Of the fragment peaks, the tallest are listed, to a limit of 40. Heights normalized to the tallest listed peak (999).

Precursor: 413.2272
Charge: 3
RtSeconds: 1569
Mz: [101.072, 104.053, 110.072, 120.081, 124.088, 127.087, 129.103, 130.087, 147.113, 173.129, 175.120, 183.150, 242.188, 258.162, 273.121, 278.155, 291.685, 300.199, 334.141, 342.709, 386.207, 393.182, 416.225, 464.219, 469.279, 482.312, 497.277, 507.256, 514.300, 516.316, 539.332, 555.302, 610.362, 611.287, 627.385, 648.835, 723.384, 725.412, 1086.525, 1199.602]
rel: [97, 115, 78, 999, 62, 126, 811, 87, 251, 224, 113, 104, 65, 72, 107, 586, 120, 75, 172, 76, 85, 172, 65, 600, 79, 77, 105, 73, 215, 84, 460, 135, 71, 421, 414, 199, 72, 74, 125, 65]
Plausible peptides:
1. LKTGNLFADMK [0.99]
Matched intensity: 67% | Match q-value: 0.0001 | Protein match: Heterodisulfide reductase subunit C (SAMN02745219_00998, A0A1M6DTW5) | Position in protein: 145-155 | Observed mass: 1236.660 Da
Fragment assignments: 120.081 Imm-F, 129.103 y1-H2O, 464.219 y4, 278.155 y2, 611.287 y5, 627.385 b6, 147.113 y1, 514.300 b5, 393.182 y3, 334.141 int. FAD, 104.053 Imm-M, 273.121 int. TGN, 497.277 b5-NH3, 130.087 y1-NH3, 386.207 int. TGNL, 610.362 b6-NH3, 242.188 b2

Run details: Origin (species): Desulfofundulus sp. TPOSR. The peptides come from proteins digested with trypsin. Run on Orbitrap Exploris 480, fragmented with HCD.